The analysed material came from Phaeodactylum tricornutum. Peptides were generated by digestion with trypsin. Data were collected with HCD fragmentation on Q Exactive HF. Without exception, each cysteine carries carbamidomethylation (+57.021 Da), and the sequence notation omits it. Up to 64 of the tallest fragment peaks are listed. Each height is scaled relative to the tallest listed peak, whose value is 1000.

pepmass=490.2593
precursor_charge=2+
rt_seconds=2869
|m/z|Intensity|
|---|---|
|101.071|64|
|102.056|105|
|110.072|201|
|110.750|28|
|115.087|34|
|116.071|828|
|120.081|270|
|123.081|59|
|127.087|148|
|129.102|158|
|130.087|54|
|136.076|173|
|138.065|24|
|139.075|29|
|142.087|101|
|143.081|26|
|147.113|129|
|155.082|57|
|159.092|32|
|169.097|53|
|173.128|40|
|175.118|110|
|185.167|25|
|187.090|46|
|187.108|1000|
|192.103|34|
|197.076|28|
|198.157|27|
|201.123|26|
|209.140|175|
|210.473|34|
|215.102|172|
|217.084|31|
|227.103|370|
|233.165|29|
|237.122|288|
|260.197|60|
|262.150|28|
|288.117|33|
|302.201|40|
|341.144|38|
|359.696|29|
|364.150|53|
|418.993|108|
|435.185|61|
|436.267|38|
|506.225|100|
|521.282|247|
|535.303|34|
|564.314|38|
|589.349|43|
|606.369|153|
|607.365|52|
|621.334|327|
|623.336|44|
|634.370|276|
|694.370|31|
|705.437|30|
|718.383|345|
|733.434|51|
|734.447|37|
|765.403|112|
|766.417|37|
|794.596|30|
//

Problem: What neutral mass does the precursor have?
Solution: Evaluating 2 × (m/z − 1.00728) gives 978.504 Da.

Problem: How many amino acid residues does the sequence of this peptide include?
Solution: The peptide has 9 residues.

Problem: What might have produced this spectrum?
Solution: DVAATDFIK
Confidence: very strong, 99%

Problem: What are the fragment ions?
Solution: y1+ 147.113, y2+ 260.197, y5+ 623.336, y6+ 694.370, y7+ 765.403, b2+ 215.102, y1-H2O+ 129.102, y1-NH3+ 130.087, a2+ 187.108, int(ATD) 288.117, int(TDF) 364.150, int(ATDF) 435.185, immonium F 120.081

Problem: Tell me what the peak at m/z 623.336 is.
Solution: Ion: y5+. m/z: 623.336. Corresponds to the last 5 residues (TDFIK), charge 1+.